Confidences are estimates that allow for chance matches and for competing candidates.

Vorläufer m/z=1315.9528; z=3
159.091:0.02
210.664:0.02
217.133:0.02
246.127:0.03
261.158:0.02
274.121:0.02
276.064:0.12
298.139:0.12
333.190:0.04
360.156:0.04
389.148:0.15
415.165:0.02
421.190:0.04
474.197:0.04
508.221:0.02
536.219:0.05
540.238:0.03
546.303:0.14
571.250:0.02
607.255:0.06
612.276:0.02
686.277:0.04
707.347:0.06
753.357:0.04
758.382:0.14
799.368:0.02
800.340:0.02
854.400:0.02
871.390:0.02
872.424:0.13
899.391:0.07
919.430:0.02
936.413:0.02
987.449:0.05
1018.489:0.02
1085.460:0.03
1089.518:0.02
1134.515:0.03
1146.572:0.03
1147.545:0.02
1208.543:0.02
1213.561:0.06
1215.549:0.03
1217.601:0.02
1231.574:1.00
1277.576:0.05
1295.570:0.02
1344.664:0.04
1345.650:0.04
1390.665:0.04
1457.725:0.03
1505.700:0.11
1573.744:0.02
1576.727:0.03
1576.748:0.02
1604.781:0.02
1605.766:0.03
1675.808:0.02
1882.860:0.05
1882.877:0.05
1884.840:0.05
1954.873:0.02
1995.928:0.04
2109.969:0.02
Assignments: y2 +WK 333.190, y5 +GGV 546.303, y7 +PD 758.382, y8 +N 872.424, y9 +D 987.449, y10 +F 1134.515, y11 +P 1231.574, y12 +I 1344.664, y13 +L 1457.725, b2 +DC[Carbamidomethyl] 276.064, b3 +L 389.148, b4 +F 536.219, b5 +A 607.255, y8-H2O 854.400, y11-H2O 1213.561, b7-H2O 799.368, b12-H2O 1295.570, a4 508.221, internal-C[Carbamidomethyl]L-CO 246.127, internal-LF 261.158, internal-C[Carbamidomethyl]L 274.121, internal-MLD 360.156, internal-C[Carbamidomethyl]LF 421.190, internal-DVQM 474.197, internal-PDVQM 571.250, internal-PDGGVW 612.276, internal-PFDNPD 686.277, imm W 159.091
Proposed sequence: DC[Carbamidomethyl]LFAPLSGSQHPDVQMLDVYDLIPFDNPDGGVWK
Assignment confidence: good, 90%
Mods: carbamidomethylation on C2
Molecular formula: C178H261N43O55S2
Calculated monoisotopic mass: 3944.8390 Da
Precursor error: -0.6 ppm
Explained intensity: 66%
Bond coverage: 13 of 34
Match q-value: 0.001

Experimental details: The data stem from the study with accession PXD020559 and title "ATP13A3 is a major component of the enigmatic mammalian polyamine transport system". The biological source of the sample is Cricetulus griseus. The study asks why mutant Chinese hamster ovary cells (CHO-MG) take up less polyamine and resist the polyamine synthesis inhibitor MGBG. Label-free membrane proteomics compared four biological replicates each of wild-type CHO and CHO-MG cells, alongside genome sequencing and knockdown or complementation of ATP13A3. Sample conditions: strain: CHO cells; material: cells; extract: membrane fraction. Proteins were digested with trypsin. Instrument of acquisition: Q Exactive HF. Note that fragments of known charge are reported as if singly charged.